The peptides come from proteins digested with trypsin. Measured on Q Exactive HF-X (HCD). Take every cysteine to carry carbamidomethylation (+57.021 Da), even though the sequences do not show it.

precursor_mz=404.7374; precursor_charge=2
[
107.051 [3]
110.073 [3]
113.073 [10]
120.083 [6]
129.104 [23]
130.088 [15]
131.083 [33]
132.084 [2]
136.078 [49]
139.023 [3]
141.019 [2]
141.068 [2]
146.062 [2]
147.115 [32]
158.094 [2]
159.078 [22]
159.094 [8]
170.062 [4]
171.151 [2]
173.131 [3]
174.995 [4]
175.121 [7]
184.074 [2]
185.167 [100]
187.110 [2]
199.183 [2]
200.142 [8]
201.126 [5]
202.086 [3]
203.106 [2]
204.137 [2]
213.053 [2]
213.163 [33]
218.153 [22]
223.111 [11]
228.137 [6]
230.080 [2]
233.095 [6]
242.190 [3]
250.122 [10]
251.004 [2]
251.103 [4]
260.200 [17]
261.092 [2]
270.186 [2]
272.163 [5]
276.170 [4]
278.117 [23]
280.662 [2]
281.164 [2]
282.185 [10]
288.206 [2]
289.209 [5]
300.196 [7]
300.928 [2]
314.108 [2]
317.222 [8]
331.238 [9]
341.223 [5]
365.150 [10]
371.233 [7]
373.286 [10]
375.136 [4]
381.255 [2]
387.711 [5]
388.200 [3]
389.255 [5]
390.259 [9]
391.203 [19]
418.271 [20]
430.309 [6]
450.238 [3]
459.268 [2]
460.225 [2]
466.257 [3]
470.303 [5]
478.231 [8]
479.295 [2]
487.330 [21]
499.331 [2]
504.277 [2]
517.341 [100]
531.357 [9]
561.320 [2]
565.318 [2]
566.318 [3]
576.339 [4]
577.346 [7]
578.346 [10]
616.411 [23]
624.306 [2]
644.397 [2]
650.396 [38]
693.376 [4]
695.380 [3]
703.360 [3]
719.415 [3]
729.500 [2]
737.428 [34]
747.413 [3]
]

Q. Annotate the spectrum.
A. 129.10 (y1-18), 130.09 (y1-17), 131.08 (a2), 136.08 (imm Y), 141.07 (b2-18), 147.12 (y1), 159.08 (b2), 242.19 (y2-18), 260.20 (y2), 341.22 (internal NLL), 365.15 (internal SYN), 373.29 (y3), 470.30 (y4-17), 487.33 (y4), 650.40 (y5), 719.42 (y6-18), 737.43 (y6)

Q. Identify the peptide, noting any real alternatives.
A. ASYNLLK - good, 90%
Another precursor seems to contribute: NYLTGLK (2+, m/z 404.73): 278.12 (b2), 317.22 (y3), 391.20 (b3), 418.27 (y4), 531.36 (y5)